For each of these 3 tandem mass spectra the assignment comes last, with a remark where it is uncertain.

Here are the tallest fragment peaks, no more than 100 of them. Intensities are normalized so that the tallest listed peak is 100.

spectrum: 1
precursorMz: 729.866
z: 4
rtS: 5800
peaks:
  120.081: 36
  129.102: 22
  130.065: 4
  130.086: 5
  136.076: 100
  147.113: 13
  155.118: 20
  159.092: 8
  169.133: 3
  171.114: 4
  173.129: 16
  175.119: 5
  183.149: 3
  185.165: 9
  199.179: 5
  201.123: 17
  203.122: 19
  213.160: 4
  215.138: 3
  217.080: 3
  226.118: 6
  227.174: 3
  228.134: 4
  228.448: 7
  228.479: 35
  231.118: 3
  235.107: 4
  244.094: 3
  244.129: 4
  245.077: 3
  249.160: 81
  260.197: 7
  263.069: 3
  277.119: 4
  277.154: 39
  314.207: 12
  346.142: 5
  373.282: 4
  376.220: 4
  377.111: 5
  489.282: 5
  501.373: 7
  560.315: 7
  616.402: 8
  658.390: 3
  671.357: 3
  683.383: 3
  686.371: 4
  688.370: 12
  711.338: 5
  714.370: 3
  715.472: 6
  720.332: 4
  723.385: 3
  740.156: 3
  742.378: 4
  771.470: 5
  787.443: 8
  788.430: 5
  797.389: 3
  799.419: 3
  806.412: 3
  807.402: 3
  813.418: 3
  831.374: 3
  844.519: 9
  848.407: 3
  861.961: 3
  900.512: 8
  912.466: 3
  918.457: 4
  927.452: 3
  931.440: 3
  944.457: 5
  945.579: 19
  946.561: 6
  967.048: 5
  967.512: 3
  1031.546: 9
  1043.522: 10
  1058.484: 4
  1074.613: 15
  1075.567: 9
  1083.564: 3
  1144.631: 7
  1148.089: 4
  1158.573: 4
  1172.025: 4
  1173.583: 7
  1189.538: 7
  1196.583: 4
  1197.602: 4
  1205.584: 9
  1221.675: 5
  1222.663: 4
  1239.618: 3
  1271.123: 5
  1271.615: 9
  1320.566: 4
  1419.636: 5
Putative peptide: YLVMDEADRILNM[Oxidation]DFETEVDKILK [fairly high, 85%] / YLVM[Oxidation]DEADRILNMDFETEVDKILK [very low, 15%]
Chemical formula: C128H206N30O43S2 | Bond coverage: 18 of 23 | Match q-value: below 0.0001 | Order not fixed by the main ion series: A7-R9, I10-N12, M13-D14
Assigned peaks under the best match: y1 +K 147.113 | y2 +L 260.197 | y3 +I 373.282 | y4 +K 501.373 | y5 +D 616.402 | y6 +V 715.472 | y7 +E 844.519 | y8 +T 945.579 | y9 +E 1074.613 | y10 +F 1221.675 | y12^2 +M[Oxidation]D 742.378 | y15^2 +ILN 912.466 | y18^2 +ADR 1083.564 | y19^2 +E 1148.089 | y20^2 +D 1205.584 | y21^2 +M 1271.123 | y23^3 +LV 918.457 | b2 +YL 277.154 | b3 +V 376.220 | y1-H2O 129.102 | y1-NH3 130.086 | y20-H2O^2 1196.583 | b10-NH3 1189.538 | a2 249.160 | int LV-CO 185.165 | int IL-CO 199.179 | int VM-CO 203.122 | int LV 213.160 | int DE-CO 217.080 | int IL 227.174 | int LN 228.134 | int VM 231.118 | int DK 244.129 | int DE 245.077 | int M[Oxidation]D 263.069 | int FE 277.119 | int VMD 346.142 | int NM[Oxidation]D 377.111 | imm F 120.081 | imm Y 136.076 | y21^2 isotope 1271.615

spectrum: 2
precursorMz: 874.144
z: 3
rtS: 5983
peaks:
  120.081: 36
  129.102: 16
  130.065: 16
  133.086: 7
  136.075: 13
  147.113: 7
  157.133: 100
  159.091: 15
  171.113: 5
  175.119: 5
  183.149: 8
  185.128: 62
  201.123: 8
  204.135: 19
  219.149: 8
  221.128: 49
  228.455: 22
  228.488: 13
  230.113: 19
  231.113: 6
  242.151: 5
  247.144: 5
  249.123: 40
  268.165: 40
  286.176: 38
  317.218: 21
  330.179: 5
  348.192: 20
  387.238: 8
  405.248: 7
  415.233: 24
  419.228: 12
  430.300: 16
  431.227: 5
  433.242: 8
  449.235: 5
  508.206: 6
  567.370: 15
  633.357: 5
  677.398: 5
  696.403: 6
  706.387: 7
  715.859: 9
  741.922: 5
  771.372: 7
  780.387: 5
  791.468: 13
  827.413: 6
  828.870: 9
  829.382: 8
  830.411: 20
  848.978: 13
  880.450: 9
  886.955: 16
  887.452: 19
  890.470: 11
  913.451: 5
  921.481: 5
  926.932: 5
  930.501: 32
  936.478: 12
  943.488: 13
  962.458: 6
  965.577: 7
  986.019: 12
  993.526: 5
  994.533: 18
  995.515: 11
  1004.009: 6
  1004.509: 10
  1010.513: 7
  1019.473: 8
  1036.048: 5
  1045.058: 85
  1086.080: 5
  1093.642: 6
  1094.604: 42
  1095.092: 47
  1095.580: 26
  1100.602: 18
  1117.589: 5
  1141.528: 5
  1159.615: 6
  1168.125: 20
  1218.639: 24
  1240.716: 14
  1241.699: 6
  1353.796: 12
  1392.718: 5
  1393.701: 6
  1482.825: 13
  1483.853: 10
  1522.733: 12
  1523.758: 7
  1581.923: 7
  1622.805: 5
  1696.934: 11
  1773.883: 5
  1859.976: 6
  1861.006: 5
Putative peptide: AITFVTQYDVELFQRIEHLIGK [high, 99%]
Chemical formula: C122H190N30O34 | Bond coverage: 20 of 21 | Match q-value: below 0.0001 | Order not fixed by the main ion series: A1-I2
Assigned peaks: y1 +K 147.113 | y2 +G 204.135 | y3 +I 317.218 | y4 +L 430.300 | y5 +H 567.370 | y6 +E 696.403 | y7^2 +I 405.248 | y8 +R 965.577 | y9 +Q 1093.642 | y10 +F 1240.716 | y11 +L 1353.796 | y11^2 677.398 | y12 +E 1482.825 | y12^2 741.922 | y13 +V 1581.923 | y13^2 791.468 | y14 +D 1696.934 | y14^2 848.978 | y15 +Y 1859.976 | y15^2 930.501 | y16^2 +Q 994.533 | y17^2 +T 1045.058 | y18^2 +V 1094.604 | y19^2 +F 1168.125 | y20^2 +T 1218.639 | b2 +AI 185.128 | b3 +T 286.176 | b4 +F 433.242 | b6 +VT 633.357 | y1-H2O 129.102 | y15-H2O^2 921.481 | y16-NH3^2 986.019 | y17-H2O^2 1036.048 | y18-NH3^2 1086.080 | y19-NH3^2 1159.615 | b3-H2O 268.165 | b4-H2O 415.233 | a2 157.133 | int IG 171.113 | int VT 201.123 | int FV-CO 219.149 | int TF-CO 221.128 | int TQ 230.113 | int TF-H2O 231.113 | int FV 247.144 | int TF 249.123 | int TFV-H2O 330.179 | int TFV 348.192 | int TFVT 449.235 | int TQYD 508.206 | imm F 120.081 | imm Y 136.075

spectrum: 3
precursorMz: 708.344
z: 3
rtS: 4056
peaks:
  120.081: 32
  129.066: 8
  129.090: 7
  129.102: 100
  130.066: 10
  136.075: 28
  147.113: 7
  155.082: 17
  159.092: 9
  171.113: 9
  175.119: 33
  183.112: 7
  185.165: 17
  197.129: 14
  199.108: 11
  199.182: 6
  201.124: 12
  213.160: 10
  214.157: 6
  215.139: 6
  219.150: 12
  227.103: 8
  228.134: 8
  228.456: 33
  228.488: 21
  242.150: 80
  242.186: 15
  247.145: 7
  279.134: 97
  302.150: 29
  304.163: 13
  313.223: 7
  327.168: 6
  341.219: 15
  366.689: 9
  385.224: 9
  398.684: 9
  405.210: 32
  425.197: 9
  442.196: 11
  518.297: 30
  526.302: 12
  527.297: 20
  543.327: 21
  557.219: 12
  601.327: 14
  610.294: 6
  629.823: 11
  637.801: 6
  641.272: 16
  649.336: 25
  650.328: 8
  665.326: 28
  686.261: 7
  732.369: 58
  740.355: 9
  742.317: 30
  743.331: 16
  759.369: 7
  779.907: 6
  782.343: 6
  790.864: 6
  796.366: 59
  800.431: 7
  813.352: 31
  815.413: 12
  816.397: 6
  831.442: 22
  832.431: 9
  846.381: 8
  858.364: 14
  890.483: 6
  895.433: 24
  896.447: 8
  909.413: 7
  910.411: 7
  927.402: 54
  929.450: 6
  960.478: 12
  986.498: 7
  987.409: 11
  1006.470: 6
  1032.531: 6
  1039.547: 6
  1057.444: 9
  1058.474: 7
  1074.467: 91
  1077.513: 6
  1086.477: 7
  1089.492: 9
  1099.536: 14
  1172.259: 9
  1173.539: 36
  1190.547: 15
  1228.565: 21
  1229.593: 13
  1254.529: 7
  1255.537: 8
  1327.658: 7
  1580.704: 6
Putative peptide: KLPGFPTQDDEVMM[Oxidation]LTER [medium, 75%] / KLPGFPTQDDEVM[Oxidation]MLTER [very low, 25%]
Assigned peaks under the best match: y1 +R 175.119 | y2 +E 304.163 | y3 +T 405.210 | y4 +L 518.297 | y5 +M[Oxidation] 665.326 | y6 +M 796.366 | y6^2 398.684 | y7 +V 895.433 | y10 +DDE 1254.529 | y12^2 +TQ 742.317 | y13 +P 1580.704 | y13^2 790.864 | b2 +KL 242.186 | b5 +PGF 543.327 | b10 1099.536 | b11 +E 1228.565 | b12 +V 1327.658 | y5-CH4SO 601.327 | y6-CH4SO 732.369 | y6-CH4SO^2 366.689 | y7-CH4SO 831.442 | y8-CH4SO 960.478 | y8-H2O 1006.470 | y13-NH3^2 782.343 | b5-NH3 526.302 | int PGF 302.150 | int PTQ 327.168 | int PTQDD 557.219 | int PTQDDE 686.261 | imm F 120.081 | y10 isotope 1255.537
Likely also present: GAIVFNATSEFCR, 2+, precursor 707.84. Ions: b2 129.066 | b3 242.150 | b4 341.219 | y3 425.197 | y5 641.272 | y7 813.352 | y8 927.402 | y9 1074.467 | y10 1173.539

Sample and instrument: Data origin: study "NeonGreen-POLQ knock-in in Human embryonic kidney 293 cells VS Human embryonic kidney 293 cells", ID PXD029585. This one is from Homo sapiens. Digest: trypsin. Tandem mass spectra were obtained on Orbitrap Exploris 480 by means of HCD fragmentation.